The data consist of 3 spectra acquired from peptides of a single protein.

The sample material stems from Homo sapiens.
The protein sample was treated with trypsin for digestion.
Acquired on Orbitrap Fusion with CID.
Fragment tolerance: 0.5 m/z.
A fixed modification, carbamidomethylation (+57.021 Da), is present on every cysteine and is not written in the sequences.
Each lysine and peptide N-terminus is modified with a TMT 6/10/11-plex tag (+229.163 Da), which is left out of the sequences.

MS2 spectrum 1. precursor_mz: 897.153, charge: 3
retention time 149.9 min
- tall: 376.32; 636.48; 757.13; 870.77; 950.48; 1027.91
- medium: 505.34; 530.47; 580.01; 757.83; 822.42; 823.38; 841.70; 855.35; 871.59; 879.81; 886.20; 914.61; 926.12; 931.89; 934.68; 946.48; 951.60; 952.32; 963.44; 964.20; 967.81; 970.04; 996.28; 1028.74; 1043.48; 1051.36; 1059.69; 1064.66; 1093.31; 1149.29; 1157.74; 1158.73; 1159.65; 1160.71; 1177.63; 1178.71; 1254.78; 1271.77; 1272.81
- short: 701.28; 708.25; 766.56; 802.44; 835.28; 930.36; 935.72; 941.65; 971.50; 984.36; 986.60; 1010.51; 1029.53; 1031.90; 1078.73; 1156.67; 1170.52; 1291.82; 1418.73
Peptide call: CVQEALEVIQLNIQWMEK
Match probability: 0.99
Could also be: nothing close
Fragment annotation:
mz,ion
376.32,y1
505.34,y2
530.47,b7(2+)
580.01,b8(2+)
636.48,y3 or b9(2+)
757.13,b11(2+)
766.56,y10(2+)
822.42,y4
823.38,y4 M+1
870.77,b13(2+)
934.68,b14(2+)
950.48,y5
951.60,y5 M+1
1027.91,b15(2+)
1059.69,b7
1093.31,b16(2+)
1157.74,b17(2+)
1158.73,b8
1159.65,y7-18
1160.71,y7-18 M+1
1177.63,y7
1178.71,y7 M+1
1271.77,b9
1272.81,b9 M+1
1418.73,y9

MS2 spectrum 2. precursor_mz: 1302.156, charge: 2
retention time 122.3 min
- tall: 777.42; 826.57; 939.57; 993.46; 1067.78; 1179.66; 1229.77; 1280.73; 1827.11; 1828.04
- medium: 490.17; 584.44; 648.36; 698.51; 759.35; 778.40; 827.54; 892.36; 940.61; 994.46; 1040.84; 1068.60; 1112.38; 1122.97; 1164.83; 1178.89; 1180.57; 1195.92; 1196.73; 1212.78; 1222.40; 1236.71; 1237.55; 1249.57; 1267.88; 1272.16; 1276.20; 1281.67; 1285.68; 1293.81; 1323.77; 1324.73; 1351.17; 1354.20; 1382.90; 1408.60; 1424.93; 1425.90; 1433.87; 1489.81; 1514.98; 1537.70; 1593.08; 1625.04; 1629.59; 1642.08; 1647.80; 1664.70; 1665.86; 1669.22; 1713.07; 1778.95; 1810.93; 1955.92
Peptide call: LLQNQIQQQTWTDEGTPSMR
Match probability: 0.99
Could also be: nothing close
Fragment annotation:
mz,ion
490.17,y4
584.44,b3
648.36,y6
698.51,b4
759.35,y7-18
777.42,y7
778.40,y7 M+1
826.57,b5
827.54,b5 M+1
892.36,y8
939.57,b6
940.61,b6 M+1
993.46,y9
994.46,y9 M+1
1067.78,b7
1068.60,b7 M+1
1178.89,b8-17
1179.66,y10
1180.57,y10 M+1
1195.92,b8
1196.73,b8 M+1
1280.73,y11
1281.67,y11 M+1
1323.77,b9
1324.73,b9 M+1
1408.60,y12
1424.93,b10
1425.90,b10 M+1
1593.08,b11-18
1647.80,y14-17
1664.70,y14
1665.86,y14 M+1
1827.11,b13
1955.92,b14

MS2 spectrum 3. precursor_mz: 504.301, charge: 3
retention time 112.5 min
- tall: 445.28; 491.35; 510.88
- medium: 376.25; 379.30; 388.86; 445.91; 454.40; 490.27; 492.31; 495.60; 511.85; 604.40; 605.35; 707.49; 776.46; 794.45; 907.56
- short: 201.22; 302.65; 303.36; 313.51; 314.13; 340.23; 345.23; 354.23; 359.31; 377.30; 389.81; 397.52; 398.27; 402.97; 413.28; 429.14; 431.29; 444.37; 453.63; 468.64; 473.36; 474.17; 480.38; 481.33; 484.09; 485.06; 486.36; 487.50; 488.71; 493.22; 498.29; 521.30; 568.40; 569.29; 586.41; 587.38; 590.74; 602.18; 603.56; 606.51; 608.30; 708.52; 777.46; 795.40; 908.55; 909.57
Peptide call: YQSVSLLDK
Match probability: 0.99
Could also be: nothing close
Fragment annotation:
mz,ion
354.23,b4(2+)
376.25,y1
377.30,y1 M+1
388.86,b5-18(2+)
402.97,y5(2+)
445.28,b6-18(2+)
454.40,b6(2+)
473.36,y2-18
491.35,y2
492.31,y2 M+1
495.60,y7(2+)
510.88,b7(2+)
521.30,b2
568.40,b8(2+)
586.41,y3-18
604.40,y3
605.35,y3 M+1
608.30,b3
707.49,b4
708.52,b4 M+1
776.46,b5-18
794.45,b5
795.40,b5 M+1
907.56,b6
908.55,b6 M+1

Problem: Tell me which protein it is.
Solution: Leucyl-cystinyl aminopeptidase (LNPEP, Q9UIQ6).

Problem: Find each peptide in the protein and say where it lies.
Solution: YQSVSLLDK (668-676), LLQNQIQQQTWTDEGTPSMR (798-817), CVQEALEVIQLNIQWMEK (999-1016).

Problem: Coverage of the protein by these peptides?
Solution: Together they cover 47 out of 1025 residues (5%).